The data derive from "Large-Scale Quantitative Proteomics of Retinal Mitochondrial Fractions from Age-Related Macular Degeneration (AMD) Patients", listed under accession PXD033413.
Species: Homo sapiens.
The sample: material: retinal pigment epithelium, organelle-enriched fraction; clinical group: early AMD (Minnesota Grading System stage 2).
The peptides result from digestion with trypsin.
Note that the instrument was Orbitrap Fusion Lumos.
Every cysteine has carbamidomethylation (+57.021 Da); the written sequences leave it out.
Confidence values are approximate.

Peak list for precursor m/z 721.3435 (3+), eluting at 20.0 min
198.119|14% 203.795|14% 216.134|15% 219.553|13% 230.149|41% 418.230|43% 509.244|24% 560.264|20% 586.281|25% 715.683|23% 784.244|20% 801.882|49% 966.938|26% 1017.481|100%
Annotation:
418.230: y4
1017.481: y11
509.244: y11^2+
801.882: y17^2+
966.938: y21^2+
230.149: b2
560.264: b6
216.134: y2-18
586.281: int. PASDSK
ID: TKSDGAPASDSKPGSSEAAPSSK [low, 60%] / none of these [low, 40%]
Observed mass: 2161.009 Da